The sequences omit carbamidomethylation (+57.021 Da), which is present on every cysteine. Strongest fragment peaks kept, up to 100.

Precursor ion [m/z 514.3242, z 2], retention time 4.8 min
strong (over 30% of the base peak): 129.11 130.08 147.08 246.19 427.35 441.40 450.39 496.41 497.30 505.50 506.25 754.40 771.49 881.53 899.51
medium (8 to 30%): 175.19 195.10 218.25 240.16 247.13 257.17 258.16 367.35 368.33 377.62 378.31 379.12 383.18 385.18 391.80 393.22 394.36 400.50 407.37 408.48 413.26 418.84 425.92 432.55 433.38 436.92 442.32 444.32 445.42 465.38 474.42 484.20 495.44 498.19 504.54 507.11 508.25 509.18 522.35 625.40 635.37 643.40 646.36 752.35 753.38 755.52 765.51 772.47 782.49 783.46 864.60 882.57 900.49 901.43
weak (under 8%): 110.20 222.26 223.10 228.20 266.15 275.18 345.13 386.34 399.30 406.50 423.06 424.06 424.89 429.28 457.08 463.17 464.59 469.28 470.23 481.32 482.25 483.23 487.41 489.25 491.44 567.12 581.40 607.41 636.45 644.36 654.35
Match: KKQHLFVK
Est. probability: 0.99
Mods: none; Molecular formula: C49H82N14O10; Monoisotopic mass: 1026.6338 Da; Mass error: +0.0 ppm; Share of listed intensity explained: 52%; Bond coverage: 7 of 7; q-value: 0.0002; Protein match: Apolipoprotein B-100 (APOB, P04114); Species: Homo sapiens; Precursor neutral mass: 1026.634 Da
Labelled peaks:
129.11 y1-18
505.50 parent-18^2
147.08 y1
506.25 y4
899.51 y7
441.40 b7^2
771.49 y6
450.39 y7^2
881.53 b7
246.19 y2
900.49 y7 iso1
882.57 b7 iso1
393.22 y3
643.40 y5
782.49 b6
507.11 y4 iso1
385.18 b3
772.47 y6 iso1
257.17 b2
635.37 b5
783.46 b6 iso1
522.35 b4
240.16 b2-17
607.41 a5
644.36 y5 iso1
110.20 imm(H)
228.20 y2-18
489.25 y4-17
636.45 b5 iso1

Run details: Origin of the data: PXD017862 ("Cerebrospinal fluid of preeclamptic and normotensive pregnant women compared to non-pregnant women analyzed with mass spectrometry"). Taxonomy: Homo sapiens. Conditions of this sample: material: cerebrospinal fluid; clinical group: preeclampsia. Enzyme: trypsin. Data acquired on Orbitrap Fusion Lumos. Fragment tolerance: 0.5 m/z.